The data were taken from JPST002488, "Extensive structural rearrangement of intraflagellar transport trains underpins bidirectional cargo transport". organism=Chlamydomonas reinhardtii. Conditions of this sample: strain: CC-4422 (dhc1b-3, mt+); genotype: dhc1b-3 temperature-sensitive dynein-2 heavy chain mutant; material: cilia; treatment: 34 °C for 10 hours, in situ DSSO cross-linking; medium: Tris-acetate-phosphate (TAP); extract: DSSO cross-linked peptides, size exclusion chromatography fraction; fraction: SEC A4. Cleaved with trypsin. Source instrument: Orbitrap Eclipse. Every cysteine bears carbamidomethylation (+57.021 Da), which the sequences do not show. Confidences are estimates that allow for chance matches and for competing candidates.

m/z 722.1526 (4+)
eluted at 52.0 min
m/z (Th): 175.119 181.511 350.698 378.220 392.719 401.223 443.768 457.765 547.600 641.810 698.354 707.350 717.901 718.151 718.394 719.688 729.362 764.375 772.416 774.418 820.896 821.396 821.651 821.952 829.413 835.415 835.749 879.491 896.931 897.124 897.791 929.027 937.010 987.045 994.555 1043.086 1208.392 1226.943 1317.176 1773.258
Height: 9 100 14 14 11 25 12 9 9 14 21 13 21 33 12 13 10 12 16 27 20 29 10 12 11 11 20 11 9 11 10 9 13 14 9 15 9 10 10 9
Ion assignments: y1 175.119, y6 774.418, y16(2+) 929.027, y18(2+) 1043.086, b6(2+) 350.698, b7(2+) 401.223, b8(2+) 457.765, b14(2+) 772.416, b15(2+) 821.952, precursor-NH3(4+) 717.901, precursor-NH3(4+)+i 718.151
Best hit: HLVVHNTLDTSLNVVLDLKPLEM(ox)LR, 0.90
Precursor error: -1.1 ppm
Cleavages seen: 8 of 24
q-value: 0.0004
Species: Chlamydomonas reinhardtii
Neutral mass: 2884.581 Da